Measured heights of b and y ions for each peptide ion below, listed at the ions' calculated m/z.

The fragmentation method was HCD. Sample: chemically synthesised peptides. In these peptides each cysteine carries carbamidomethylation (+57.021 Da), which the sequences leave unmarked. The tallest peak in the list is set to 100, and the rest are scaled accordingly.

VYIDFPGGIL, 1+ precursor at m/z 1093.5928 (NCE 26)
263.139 4 b2
456.282 100 y5
491.250 8 b4
603.350 16 y6
638.318 10 b5
718.377 3 y7
735.371 4 b6
792.393 2 b7
831.461 4 y8
849.414 10 b8
962.498 20 b9

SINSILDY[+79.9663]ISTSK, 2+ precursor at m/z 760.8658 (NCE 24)
147.113 2 y1
201.123 9 b2
234.145 3 y2
315.166 16 b3
335.193 3 y3
402.198 13 b4
422.225 8 y4
515.282 9 b5
535.309 5 y5
560.270 1 y9^2
628.366 2 b6
660.808 21 y11^2
778.338 7 y6
893.365 28 y7
1006.449 100 y8
1119.533 14 y9
1206.565 16 y10
1320.608 11 y11

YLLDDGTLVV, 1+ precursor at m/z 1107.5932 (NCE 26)
217.155 3 y2
277.155 25 b2
390.239 13 b3
431.286 2 y4
505.266 34 b4
603.335 5 y6
620.293 37 b5
677.314 15 b6
718.362 6 y7
778.362 94 b7
831.446 13 y8
891.446 100 b8
944.530 8 y9
990.514 90 b9

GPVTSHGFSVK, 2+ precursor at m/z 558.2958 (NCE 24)
147.113 23 y1
155.081 44 b2
246.181 6 y2
254.150 29 b3
333.213 10 y3
355.198 17 b4
431.725 24 y8^2
435.709 2 b9^2
442.230 6 b5
480.282 5 y4
481.259 11 y9^2
485.243 3 b10^2
529.785 24 y10^2
537.303 25 y5
579.289 12 b6
636.310 3 b7
674.362 29 y6
761.394 49 y7
783.378 11 b8
862.442 100 y8
870.410 8 b9
961.510 32 y9
969.479 28 b10

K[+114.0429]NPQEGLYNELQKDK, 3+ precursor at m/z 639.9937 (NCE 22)
147.113 2 y1
262.140 1 y2
357.188 15 b2
437.735 1 y7^2
518.293 1 y4
519.267 4 y8^2
582.299 1 b4
604.320 4 y10^2
631.377 2 y5
644.302 2 b10^2
668.841 2 y11^2
732.870 2 y12^2
760.420 2 y6
768.363 3 b6
781.396 100 y13^2
838.418 7 y14^2
874.463 4 y7
881.448 4 b7
886.434 4 b14^2
1037.526 3 y8

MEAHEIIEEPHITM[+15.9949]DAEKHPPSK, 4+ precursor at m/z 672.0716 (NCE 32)
147.113 18 y1
234.145 11 y2
261.090 29 b2
283.158 11 y5^2
331.198 13 y3
347.206 11 y6^2
356.160 7 b6^2
428.250 100 y4
447.246 27 y8^2
469.186 17 b4
502.917 9 y13^3
535.268 59 y14^3
541.745 8 b9^2
565.309 19 y5
578.277 9 y10^2
598.229 36 b5
628.801 8 y11^2
658.801 20 b11^2
685.343 25 y12^2
711.313 37 b6
715.343 7 b12^2
739.700 7 y19^3
785.386 25 y20^3
802.398 40 y14^2
824.397 15 b7
847.058 10 b22^3
896.898 23 b15^2
931.441 17 y16^2
953.440 24 b8
987.983 16 y17^2
1044.525 10 y18^2
1082.482 33 b9
1256.594 7 y11

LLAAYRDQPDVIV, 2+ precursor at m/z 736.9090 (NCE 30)
118.086 3 y1
227.175 69 b2
231.170 59 y2
298.213 25 b3
369.250 8 b4
466.253 6 b8^2
532.313 2 b5
542.318 11 y5
572.293 63 b10^2
621.828 19 b11^2
678.370 1 b12^2
688.414 4 b6
803.441 7 b7
931.500 57 b8
941.505 4 y8
1104.568 9 y9
1143.579 88 b10
1175.605 10 y10
1242.648 100 b11
1246.643 24 y11
1355.732 5 b12

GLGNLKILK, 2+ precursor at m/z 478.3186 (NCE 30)
147.113 23 y1
171.113 24 b2
228.134 14 b3
260.197 13 y2
364.755 7 y6^2
373.281 9 y3
393.266 8 y7^2
449.808 9 y8^2
583.356 4 b6
696.440 4 b7
728.503 12 y6
785.524 100 y7
809.524 4 b8

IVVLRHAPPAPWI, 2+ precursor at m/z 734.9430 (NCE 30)
132.102 2 y1
213.160 15 b2
312.228 5 b3
318.181 15 y2
395.258 10 b7^2
415.234 95 y3
443.785 21 b8^2
486.271 4 y4
492.311 5 b9^2
527.830 46 b10^2
576.356 9 b11^2
581.413 13 b5
583.324 7 y5
628.867 5 y11^2
669.396 11 b12^2
678.401 7 y12^2
680.377 92 y6
718.472 13 b6
751.414 4 y7
789.509 100 b7
886.562 11 b8
1054.652 89 b10
1157.658 4 y10
1256.726 6 y11

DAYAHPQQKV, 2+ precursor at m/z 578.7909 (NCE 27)
118.086 2 y1
187.071 14 b2
246.181 20 y2
350.135 35 b3
368.709 8 y6^2
374.240 6 y3
404.227 8 y7^2
421.172 15 b4
456.204 3 b8^2
485.759 38 y8^2
502.298 4 y4
520.251 19 b9^2
521.277 30 y9^2
558.231 59 b5
599.351 100 y5
655.283 3 b6
736.410 36 y6
783.342 21 b7
807.447 32 y7
911.401 63 b8
970.510 15 y8
1039.496 7 b9

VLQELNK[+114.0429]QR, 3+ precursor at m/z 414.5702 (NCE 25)
175.119 40 y1
213.160 75 b2
273.161 10 y3^2
303.178 90 y2
330.183 21 y4^2
341.218 10 b3
386.725 32 y5^2
451.246 7 y6^2
470.261 22 b4
515.275 54 y7^2
545.315 73 y3
571.817 78 y8^2
583.345 8 b5
659.358 100 y4
772.442 81 y5
901.485 89 y6

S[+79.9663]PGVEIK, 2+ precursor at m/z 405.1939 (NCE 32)
147.113 63 y1
260.197 90 y2
265.058 5 b2
321.695 100 y6^2
389.239 24 y3
488.308 59 y4
545.329 89 y5
642.382 53 y6

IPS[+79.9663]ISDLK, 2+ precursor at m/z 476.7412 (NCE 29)
147.113 19 y1
211.144 4 b2
260.197 57 y2
378.142 3 b3
420.199 100 y7^2
462.256 5 y4
575.340 4 y5
693.286 16 b6
839.391 9 y7